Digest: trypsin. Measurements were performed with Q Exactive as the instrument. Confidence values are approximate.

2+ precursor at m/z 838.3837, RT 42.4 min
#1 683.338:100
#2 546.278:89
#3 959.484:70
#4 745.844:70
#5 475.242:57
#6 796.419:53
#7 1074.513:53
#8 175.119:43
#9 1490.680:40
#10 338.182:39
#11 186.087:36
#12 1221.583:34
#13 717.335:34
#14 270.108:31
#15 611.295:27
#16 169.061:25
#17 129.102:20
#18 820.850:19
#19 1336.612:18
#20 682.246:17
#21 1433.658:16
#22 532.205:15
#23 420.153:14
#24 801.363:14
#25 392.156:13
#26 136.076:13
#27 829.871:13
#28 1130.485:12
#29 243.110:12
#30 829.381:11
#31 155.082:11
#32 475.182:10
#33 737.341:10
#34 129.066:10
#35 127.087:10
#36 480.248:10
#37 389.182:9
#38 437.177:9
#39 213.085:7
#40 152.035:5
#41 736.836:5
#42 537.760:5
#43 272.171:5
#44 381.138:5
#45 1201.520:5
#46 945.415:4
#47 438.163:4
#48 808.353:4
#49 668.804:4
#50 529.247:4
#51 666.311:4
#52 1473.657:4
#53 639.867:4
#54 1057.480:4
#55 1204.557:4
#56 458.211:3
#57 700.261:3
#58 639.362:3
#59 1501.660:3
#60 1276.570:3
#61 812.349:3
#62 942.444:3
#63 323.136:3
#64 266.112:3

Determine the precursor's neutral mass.
1674.753 Da, from (m/z − 1.00728) × 2.

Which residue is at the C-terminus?
R = arginine.

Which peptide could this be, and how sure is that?
GQGPDFDYLHAHYR 0.99

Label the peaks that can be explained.
175.119 [y_1], 338.182 [y_2], 475.242 [y_3], 546.278 [y_4], 683.338 [y_5], 796.419 [y_6], 959.484 [y_7], 480.248 [y_7 2+], 1074.513 [y_8], 537.760 [y_8 2+], 1221.583 [y_9], 611.295 [y_9 2+], 1336.612 [y_10], 668.804 [y_10 2+], 1433.658 [y_11], 717.335 [y_11 2+], 1490.680 [y_12], 745.844 [y_12 2+], 186.087 [b_2], 243.110 [b_3], 1130.485 [b_10], 1201.520 [b_11], 1501.660 [b_13], 458.211 [y_3-NH3], 529.247 [y_4-NH3], 666.311 [y_5-NH3], 1057.480 [y_8-NH3], 1204.557 [y_9-NH3], 1473.657 [y_12-NH3], 736.836 [y_12-H2O 2+], 801.363 [y_13-NH3 2+], 169.061 [b_2-NH3], 323.136 [b_4-NH3], 437.177 [b_5-H2O], 438.163 [b_5-NH3], 700.261 [b_7-NH3], 829.381 [precursor-H2O 2+], 829.871 [precursor-NH3 2+], 127.087 [internal GP-CO], 155.082 [internal GP], 213.085 [internal PD], 270.108 [internal GPD], 475.182 [internal PDFD], 136.076 [Imm-Y]

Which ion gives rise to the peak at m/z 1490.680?
It is y_12 at m/z 1490.680: the last 12 residues (GPDFDYLHAHYR), charge 1+.

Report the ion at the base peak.
m/z 683.338, ion y_5, the last 5 residues (HAHYR), charge 1+.